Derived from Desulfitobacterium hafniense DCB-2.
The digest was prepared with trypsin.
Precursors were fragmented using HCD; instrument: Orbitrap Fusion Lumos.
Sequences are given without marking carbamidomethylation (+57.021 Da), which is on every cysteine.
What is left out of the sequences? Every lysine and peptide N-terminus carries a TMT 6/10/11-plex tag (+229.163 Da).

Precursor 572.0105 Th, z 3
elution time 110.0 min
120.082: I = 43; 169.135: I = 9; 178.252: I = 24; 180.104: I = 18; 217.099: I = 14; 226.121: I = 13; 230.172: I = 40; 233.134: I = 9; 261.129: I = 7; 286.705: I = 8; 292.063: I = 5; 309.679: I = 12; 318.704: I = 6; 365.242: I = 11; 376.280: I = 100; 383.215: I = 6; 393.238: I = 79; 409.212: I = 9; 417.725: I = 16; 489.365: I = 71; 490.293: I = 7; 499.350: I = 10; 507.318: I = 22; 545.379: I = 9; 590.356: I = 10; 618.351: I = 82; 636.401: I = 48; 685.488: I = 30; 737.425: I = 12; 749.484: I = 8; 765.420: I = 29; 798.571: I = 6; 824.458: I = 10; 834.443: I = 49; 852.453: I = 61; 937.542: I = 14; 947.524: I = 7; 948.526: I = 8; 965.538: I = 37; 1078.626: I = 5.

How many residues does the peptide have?
10 residues.

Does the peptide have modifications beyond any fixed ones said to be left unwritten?
Yes, namely oxidation on M8.

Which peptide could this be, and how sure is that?
YPQFSLIM[+15.9949]IK - 0.99

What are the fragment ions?
120.08: imm(F)
226.12: PQ internal
230.17: intact tag
233.13: IM[+15.9949]-CO internal
261.13: IM[+15.9949] internal
286.71: y3-CH4SO++
318.70: y3++
365.24: a1
376.28: y1
393.24: b1
489.37: y2
490.29: b2
590.36: a3
618.35: b3
636.40: y3
685.49: y4-CH4SO
737.43: a4
749.48: y4
765.42: b4
798.57: y5-CH4SO
824.46: a5
834.44: b5-H2O
852.45: b5
937.54: a6
947.52: b6-H2O
948.53: b6-H2O M+1
965.54: b6
1078.63: b7

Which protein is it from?
Transcriptional regulator, Crp/Fnr family (Dhaf_3790, B8FRP6), residues 111 to 120.

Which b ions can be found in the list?
b1, b2, b3, b4, b5, b6 and b7.